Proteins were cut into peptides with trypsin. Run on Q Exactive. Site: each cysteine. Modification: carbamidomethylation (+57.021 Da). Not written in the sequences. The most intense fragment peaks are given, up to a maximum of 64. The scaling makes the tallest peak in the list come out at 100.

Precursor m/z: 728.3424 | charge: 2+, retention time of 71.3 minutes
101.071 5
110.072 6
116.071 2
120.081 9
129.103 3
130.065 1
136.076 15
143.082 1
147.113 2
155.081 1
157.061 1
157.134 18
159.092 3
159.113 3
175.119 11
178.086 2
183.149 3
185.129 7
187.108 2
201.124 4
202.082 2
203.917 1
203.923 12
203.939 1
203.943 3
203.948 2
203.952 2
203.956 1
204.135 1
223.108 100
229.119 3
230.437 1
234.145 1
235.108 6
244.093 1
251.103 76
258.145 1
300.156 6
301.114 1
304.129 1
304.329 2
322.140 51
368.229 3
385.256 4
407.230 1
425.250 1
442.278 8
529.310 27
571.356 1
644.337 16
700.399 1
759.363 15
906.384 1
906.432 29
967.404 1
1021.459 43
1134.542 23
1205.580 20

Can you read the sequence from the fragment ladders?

The 2+ precursor ion, m/z 728.3424, has neutral mass 1454.670 Da.

Here is the y series, read from the C-terminus and starting from water plus a proton (19.018):
y1 175.119: +156.101 = R
y3 385.256: +210.137 = a gap that fits L/I + P (order open)
y4 442.278: +57.022 = G
y5 529.310: +87.032 = S
y6 644.337: +115.027 = D
y7 759.363: +115.026 = D
y8 906.432: +147.069 = F
y9 1021.459: +115.027 = D
y10 1134.542: +113.083 = L/I
y11 1205.580: +71.038 = A
End of the y ladder to MH+: 250.10 = a gap that fits S + Y (order open)

b series from the N-terminal end, starting value H+ (1.007):
b2 251.103: +250.096 = a gap that fits S + Y (order open)
b3 322.140: +71.037 = A

These steps get as far as [gap 250.096]ALDFDDSG[gap 210.137]R, leaving the gaps open. L is written for L/I.

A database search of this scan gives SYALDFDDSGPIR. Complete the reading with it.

SY accounts for the 250.096 gap (calc. 250.095).
PI accounts for the 210.137 gap (calc. 210.137).
Calculated mass 1454.668 Da; observed 1454.670 Da.

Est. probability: 0.99
Interpreted peaks:
- 223.11: a(2)
- 251.10: b(2)
- 322.14: b(3)
- 1021.46: y(9)
- 906.43: y(8)
- 529.31: y(5)
- 1134.54: y(10)
- 1205.58: y(11)
- 157.13: AL-CO internal
- 644.34: y(6)
- 759.36: y(7)
- 136.08: Y immonium
- 175.12: y(1)
- 120.08: F immonium
- 442.28: y(4)
- 185.13: AL internal
- 300.16: ALD internal
- 235.11: YA internal
- 201.12: LD-CO internal
- 385.26: y(3)
- 368.23: y(3)-NH3
- 229.12: LD internal
- 155.08: GP internal
- 425.25: y(4)-NH3
- 304.13: b(3)-H2O